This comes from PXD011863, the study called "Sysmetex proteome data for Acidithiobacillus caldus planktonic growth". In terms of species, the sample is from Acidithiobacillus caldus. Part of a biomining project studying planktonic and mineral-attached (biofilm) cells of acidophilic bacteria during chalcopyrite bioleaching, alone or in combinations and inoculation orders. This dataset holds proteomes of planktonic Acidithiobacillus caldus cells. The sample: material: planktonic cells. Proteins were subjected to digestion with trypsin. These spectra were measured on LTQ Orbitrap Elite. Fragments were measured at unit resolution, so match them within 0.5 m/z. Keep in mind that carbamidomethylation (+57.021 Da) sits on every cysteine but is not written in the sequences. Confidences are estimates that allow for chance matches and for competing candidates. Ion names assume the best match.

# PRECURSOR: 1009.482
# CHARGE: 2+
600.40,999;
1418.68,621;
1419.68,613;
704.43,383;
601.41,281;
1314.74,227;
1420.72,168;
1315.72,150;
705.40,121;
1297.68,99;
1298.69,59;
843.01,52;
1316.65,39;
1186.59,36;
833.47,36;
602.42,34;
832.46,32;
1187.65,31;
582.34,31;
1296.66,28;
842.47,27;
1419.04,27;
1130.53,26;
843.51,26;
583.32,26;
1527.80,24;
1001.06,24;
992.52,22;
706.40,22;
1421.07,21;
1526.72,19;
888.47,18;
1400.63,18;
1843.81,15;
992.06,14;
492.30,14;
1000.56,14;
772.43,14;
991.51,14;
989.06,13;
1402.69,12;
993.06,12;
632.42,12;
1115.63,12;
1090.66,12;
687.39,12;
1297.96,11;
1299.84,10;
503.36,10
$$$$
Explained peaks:
y(4): 503.36
y(5): 600.40
y(7): 772.43
y(10): 1186.59
y(11): 1314.74
b(4): 492.30
b(6): 704.43
b(7): 832.46
b(9): 1115.63
b(12): 1418.68
y(5)-H2O: 582.34
y(11)-H2O: 1296.66
y(11)-NH3: 1297.68
b(6)-NH3: 687.39
b(12)-H2O: 1400.63
y(5) 13C: 601.41
b(6) 13C: 705.40
y(10) 13C: 1187.65
y(11) 13C: 1315.72
Candidates:
* YTARPDQPWMGDPSQLR: near certain, 99%
PTMs: none
Chemical formula: C88H132N26O27S
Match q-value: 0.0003
Stretches of unproven order: Y1-R4, P5-D6, P8-W9, G11-D12, S14-R17